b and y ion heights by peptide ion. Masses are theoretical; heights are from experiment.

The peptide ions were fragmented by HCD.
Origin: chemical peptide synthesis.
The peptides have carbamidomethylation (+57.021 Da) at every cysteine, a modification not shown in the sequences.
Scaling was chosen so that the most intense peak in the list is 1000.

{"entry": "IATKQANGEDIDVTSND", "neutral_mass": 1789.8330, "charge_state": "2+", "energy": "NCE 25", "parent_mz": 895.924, "productMz": [185.128,248.088,335.120,436.167,514.754,535.236,542.330,571.296,613.367,628.810,678.344,727.410,728.868,878.374,913.474,1028.501,1064.438,1141.585,1178.481,1256.612,1355.680,1456.728,1543.760], "y": [217,905,525,1000,137,182,241,112,312,839,133,287,313,412,288,410,83,461,100,604,825,293,118], "ann": ["b2","y2","y3","y4","b10²⁺","y5","b5","b11²⁺","b6","b12²⁺","b13²⁺","b7","b14²⁺","y8","b9","b10","y10","b11","y11","b12","b13","b14","b15"]}

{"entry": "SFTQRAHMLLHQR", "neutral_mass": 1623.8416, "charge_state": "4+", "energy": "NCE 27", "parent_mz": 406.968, "productMz": [175.119,220.622,235.108,277.164,303.178,333.706,387.886,399.226,430.572,440.236,464.254,467.756,503.274,513.277,536.771,553.320,581.325,645.354,666.405,797.445], "y": [225,114,89,61,174,33,27,124,128,275,1000,69,30,253,53,300,64,34,168,83], "ann": ["y1","y3²⁺","b2","y4²⁺","y2","y5²⁺","y9³⁺","y6²⁺","y10³⁺","y3","y11³⁺","y7²⁺","y8²⁺","y12³⁺","b9²⁺","y4","y9²⁺","y10²⁺","y5","y6"]}

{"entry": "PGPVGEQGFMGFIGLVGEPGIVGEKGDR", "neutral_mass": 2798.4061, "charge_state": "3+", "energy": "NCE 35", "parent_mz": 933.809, "productMz": [155.081,175.119,252.134,290.146,331.167,347.167,351.203,380.701,408.224,437.243,465.754,475.262,514.280,537.267,604.305,607.312,661.326,665.325,722.347,760.395,869.415,873.479,900.486,930.500,1000.456,1027.553,1057.477,1156.596,1196.602,1204.546,1213.617,1312.686,1317.630,1374.651,1425.770,1482.791,1487.735,1595.875], "y": [223,266,28,18,8,72,196,48,64,25,59,187,284,142,49,9,336,97,76,286,187,72,9,150,97,1000,288,58,35,254,461,155,33,109,21,92,25,17], "ann": ["b2","y1","b3","y2","y6²⁺","y3","b4","y7²⁺","b5","y8²⁺","y9²⁺","y4","y10²⁺","b6","y5","y12²⁺","y6","b7","b8","y7","b9","y8","y18²⁺","y9","b10","y10","b11","y11","y23²⁺","b12","y12","y13","b13","b14","y14","y15","b15","y16"]}

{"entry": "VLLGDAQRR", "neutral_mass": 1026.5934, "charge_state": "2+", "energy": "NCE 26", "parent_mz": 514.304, "productMz": [175.119,213.160,265.662,323.175,351.686,408.228,464.770,498.292,530.316,702.364,815.448,853.489], "y": [405,564,1000,52,60,522,248,102,474,205,208,302], "ann": ["y1","b2","y4²⁺","y5²⁺","y6²⁺","y7²⁺","y8²⁺","b5","y4","y6","y7","b8"]}

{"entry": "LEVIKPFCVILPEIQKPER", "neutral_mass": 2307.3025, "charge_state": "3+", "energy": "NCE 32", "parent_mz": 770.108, "productMz": [175.119,243.134,342.202,401.214,455.286,494.270,498.777,529.309,543.804,555.319,657.368,863.471,899.495,927.519,987.533,996.547,1086.602,1109.631,1199.686,1222.715,1312.770], "y": [94,292,230,118,60,110,446,78,59,77,106,87,50,55,114,1000,273,201,130,64,40], "ann": ["y1","b2","b3","y3","b4","b8²⁺","y8²⁺","y4","b9²⁺","y9²⁺","y5","y14²⁺","y7","y15²⁺","b8","y8","b9","y9","b10","y10","b11"]}

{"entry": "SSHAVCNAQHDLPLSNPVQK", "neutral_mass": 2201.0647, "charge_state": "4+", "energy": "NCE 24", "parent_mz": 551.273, "productMz": [147.113,175.071,236.150,275.171,293.171,312.130,336.687,374.240,378.658,383.167,403.168,414.177,440.863,441.756,471.293,473.214,482.236,510.909,539.919,577.934,585.336,604.249,624.341,660.791,672.367,709.318,723.889,756.309,765.860,780.910,785.452,809.376,827.346,866.397,882.504,955.405,1092.464,1207.491,1320.575], "y": [28,4,101,30,33,7,29,20,4,11,17,7,47,41,309,56,19,6,23,3,101,161,4,1000,290,87,3,4,151,7,32,52,5,46,9,4,4,7,20], "ann": ["y1","b2","y4²⁺","y2","y5²⁺","b3","y6²⁺","y3","b7²⁺","b4","b11³⁺","b8²⁺","b12³⁺","y8²⁺","y4","b13³⁺","b5","b14³⁺","b15³⁺","b16³⁺","y5","b11²⁺","y11²⁺","b12²⁺","y6","b13²⁺","y13²⁺","b7","b14²⁺","y14²⁺","y7","b15²⁺","b8","b16²⁺","y8","b9","b10","b11","b12"]}